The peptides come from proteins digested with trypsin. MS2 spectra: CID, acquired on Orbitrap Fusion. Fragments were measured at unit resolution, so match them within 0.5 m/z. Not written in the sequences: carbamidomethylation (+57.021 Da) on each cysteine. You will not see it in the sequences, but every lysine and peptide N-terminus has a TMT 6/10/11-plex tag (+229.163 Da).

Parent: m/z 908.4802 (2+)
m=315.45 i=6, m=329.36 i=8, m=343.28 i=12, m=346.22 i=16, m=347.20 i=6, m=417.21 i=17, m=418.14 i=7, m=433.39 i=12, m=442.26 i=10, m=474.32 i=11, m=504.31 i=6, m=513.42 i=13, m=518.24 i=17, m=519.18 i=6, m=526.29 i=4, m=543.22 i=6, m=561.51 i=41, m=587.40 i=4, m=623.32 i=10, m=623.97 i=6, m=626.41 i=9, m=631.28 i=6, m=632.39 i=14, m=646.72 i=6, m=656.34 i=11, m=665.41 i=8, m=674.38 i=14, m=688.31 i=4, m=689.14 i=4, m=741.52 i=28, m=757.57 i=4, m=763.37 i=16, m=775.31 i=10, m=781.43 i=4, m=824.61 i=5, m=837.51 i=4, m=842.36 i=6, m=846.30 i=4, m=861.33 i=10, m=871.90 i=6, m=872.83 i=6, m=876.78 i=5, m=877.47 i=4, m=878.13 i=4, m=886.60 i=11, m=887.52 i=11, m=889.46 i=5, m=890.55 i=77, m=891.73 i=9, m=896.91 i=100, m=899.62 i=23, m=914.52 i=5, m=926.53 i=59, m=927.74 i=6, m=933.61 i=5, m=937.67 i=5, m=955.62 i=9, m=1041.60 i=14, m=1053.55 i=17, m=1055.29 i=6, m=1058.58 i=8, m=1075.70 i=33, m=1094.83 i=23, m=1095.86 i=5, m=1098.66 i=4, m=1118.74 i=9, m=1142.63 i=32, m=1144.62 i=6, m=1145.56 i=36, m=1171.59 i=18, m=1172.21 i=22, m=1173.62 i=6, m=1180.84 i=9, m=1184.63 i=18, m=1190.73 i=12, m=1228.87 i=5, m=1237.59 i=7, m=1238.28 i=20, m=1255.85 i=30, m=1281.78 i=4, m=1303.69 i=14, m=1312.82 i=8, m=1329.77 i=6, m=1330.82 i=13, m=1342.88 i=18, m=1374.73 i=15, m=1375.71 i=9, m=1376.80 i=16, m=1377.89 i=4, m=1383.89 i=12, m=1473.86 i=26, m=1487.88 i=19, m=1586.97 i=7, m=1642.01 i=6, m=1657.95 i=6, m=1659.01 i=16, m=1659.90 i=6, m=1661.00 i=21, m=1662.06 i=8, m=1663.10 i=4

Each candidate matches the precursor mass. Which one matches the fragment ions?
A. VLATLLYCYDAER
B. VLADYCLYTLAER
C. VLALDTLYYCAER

Candidate C, VLALDTLYYCAER.

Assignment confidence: 99%
Identified fragments:
b1 329.36
b2 442.26
b3 513.42
y4-NH3 518.24
y4-NH3 isotope 519.18
b4 626.41
b5 741.52
b6-H2O 824.61
y6 861.33
precursor-H2O²⁺ 899.62
b7-H2O 937.67
b7 955.62
y8-NH3 1058.58
y8 1075.70
b8 1118.74
y9-NH3 1173.62
y9 1190.73
b9 1281.78
y10 1303.69
y11 1374.73
y11 isotope 1375.71
y12 1487.88
b12 1642.01